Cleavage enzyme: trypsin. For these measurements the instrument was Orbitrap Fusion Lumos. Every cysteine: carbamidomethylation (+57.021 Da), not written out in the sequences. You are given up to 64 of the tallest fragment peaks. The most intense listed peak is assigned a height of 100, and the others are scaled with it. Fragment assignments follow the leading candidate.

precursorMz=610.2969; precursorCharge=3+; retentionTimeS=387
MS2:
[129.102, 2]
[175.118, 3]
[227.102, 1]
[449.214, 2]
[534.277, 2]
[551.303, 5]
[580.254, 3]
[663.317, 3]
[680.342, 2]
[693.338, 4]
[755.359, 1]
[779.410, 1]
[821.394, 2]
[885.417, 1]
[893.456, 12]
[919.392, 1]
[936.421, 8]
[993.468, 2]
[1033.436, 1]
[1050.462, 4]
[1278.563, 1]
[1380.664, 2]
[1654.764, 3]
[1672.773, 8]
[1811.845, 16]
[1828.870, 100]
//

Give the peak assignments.
175.12 y1 +R, 551.30 y4 +GYR, 680.34 y5 +E, 779.41 y6 +V, 893.46 y7 +N, 1380.66 y11, 755.36 y12++ +E, 1672.77 y13 +Y, 449.21 b3 +RYE, 580.25 b4 +M, 693.34 b5 +L, 821.39 b6 +Q, 936.42 b7 +D, 1050.46 b8 +N, 1278.56 b10 +VE, 1654.76 b13 +GYR, 534.28 y4-NH3, 663.32 y5-NH3, 919.39 b7-NH3, 1033.44 b8-NH3, 1828.87 parent

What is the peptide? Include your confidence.
RYEMLQDNVEGYRR, confident, 99%

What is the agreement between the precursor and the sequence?
Calc. m/z 610.2968, error +0.1 ppm.

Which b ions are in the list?
b3, b4, b5, b6, b7, b8, b10 and b13.